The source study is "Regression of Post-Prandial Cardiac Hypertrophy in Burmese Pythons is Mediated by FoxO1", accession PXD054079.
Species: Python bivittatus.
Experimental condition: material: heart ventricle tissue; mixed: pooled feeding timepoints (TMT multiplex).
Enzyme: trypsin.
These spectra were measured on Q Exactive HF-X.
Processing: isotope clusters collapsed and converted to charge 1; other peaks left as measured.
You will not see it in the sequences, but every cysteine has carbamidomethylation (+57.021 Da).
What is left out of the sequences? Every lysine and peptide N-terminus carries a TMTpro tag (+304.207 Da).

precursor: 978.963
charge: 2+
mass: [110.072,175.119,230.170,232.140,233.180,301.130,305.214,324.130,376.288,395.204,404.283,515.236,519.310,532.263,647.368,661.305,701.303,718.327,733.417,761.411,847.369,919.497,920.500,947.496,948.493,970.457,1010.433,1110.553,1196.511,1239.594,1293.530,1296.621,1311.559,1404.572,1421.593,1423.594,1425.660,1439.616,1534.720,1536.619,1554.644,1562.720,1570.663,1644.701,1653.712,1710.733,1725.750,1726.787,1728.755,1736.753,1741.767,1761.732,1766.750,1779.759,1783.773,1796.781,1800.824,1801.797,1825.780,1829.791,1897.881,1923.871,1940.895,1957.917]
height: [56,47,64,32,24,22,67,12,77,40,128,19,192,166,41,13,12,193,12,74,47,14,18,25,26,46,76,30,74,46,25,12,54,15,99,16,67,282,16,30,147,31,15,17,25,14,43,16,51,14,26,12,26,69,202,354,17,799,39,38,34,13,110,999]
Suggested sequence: VDQNWYEGEHYGR
Reliability: 99%
Elemental formula: C81[13C]7H122N22[15N]2O27; Explained intensity: 34%; Protein: Sorbin and SH3 domain-containing protein 2 isoform X1 (SORBS2, A0A9F5MUI1); Taxon: Python bivittatus; Stretches of unproven order: none
Peak annotations: 175.119 is y1, 232.140 is y2, 395.204 is y3, 532.263 is y4, 661.305 is y5, 718.327 is y6, 847.369 is y7, 1010.433 is y8, 1196.511 is y9, 404.283 is b1, 519.310 is b2, 647.368 is b3, 761.411 is b4, 947.496 is b5, 1110.553 is b6, 1239.594 is b7, 1296.621 is b8, 1425.660 is b9, 1562.720 is b10, 515.236 is y4-NH3, 701.303 is y6-NH3, 1293.530 is y10-NH3, 1421.593 is y11-NH3, 1536.619 is y12-NH3, 376.288 is a1, 733.417 is a4, 919.497 is a5, 1534.720 is a10, 970.457 is parent-NH3^2+, 324.130 is int GEH, 110.072 is immonium H, 305.214 is whole tag, 948.493 is b5 isotope